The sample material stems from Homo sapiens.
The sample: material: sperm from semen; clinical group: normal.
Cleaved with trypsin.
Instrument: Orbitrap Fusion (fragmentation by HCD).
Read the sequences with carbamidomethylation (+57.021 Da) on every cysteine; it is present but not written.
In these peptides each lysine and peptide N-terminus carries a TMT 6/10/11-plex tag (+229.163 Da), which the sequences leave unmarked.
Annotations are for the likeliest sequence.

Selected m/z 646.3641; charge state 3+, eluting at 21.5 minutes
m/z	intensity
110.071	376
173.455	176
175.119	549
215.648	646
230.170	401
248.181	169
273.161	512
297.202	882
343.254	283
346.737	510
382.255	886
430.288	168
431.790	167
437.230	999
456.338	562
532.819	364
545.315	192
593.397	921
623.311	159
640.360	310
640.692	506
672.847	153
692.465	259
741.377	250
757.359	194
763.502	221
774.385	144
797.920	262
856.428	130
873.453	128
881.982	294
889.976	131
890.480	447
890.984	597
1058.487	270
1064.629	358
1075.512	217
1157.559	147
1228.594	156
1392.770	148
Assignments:
mz,ion
175.119,y1 +R
430.288,y3 +VR
215.648,y3^2
545.315,y4 +D
273.161,y4^2
774.385,y6 +ND
873.453,y7 +V
437.230,y7^2
1075.512,y9 +SD
623.311,y11^2 +AV
672.847,y12^2 +V
741.377,y13^2 +H
797.920,y14^2 +L
343.254,b1 +L
456.338,b2 +L
593.397,b3 +H
297.202,b3^2
692.465,b4 +V
346.737,b4^2
763.502,b5 +A
382.255,b5^2
431.790,b6^2 +V
1064.629,b8 +SD
532.819,b8^2
1392.770,b11 +VND
881.982,b14^2 +DVR
757.359,y6-17
856.428,y7-17
1058.487,y9-17
1157.559,y10-17
1228.594,y11-17
640.360,prec-18^3
640.692,prec-17^3
110.071,imm(H)
230.170,whole tag
Match: LLHVAVSDVNDDVRR
Confidence: very strong, 99%
Modifications: only the fixed ones
Error: +0.6 ppm
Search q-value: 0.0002
Source protein: 26S proteasome non-ATPase regulatory subunit 1 (PSMD1, Q99460)
Taxon: Homo sapiens
Precursor neutral mass: 1936.070 Da
Order taken from the database: S7-D8, N10-D11, V13-R14